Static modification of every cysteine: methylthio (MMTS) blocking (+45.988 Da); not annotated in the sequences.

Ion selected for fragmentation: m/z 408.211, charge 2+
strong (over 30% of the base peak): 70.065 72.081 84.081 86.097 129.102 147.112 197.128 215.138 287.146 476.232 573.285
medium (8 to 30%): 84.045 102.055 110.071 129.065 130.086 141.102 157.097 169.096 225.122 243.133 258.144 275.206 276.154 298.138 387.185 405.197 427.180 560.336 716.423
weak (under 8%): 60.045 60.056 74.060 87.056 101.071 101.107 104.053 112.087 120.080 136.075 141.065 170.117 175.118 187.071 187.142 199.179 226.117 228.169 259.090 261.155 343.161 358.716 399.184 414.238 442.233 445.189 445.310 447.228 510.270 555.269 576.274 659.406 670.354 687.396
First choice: ELPAEEK
Match confidence: 99%
Formula: C35H58N8O14
Calculated mass: 814.4072 Da
Matched intensity: 67%
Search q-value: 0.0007
Precursor neutral mass: 814.407 Da
Interpreted peaks:
ion	m/z
a(2)	215.138
y(5)^2	287.146
imm(L/I)	86.097
imm(P)	70.065
y(5)	573.285
y(1)-H2O	129.102
imm(K-NH3)	84.081
y(4)	476.232
y(1)	147.112
int PAE	298.138
y(1)-NH3	130.086
y(2)	276.154
int PA	169.096
int PAEE	427.180
a(1)	102.055
y(3)-H2O	387.185
imm(E-H2O)	84.045
y(2)-H2O	258.144
b(2)-H2O	225.122
int PA-CO	141.102
y(3)	405.197
b(2)	243.133
int EE	259.090
imm(K)	101.107
y(5)-H2O	555.269

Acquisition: The analysed material came from Saccharomyces cerevisiae. Recorded for this sample: material: whole cell lysate, affinity pulldown eluate; medium: YPD; time: mid-exponential phase. Proteolytic enzyme: trypsin. Mass spectrometer: Q Exactive.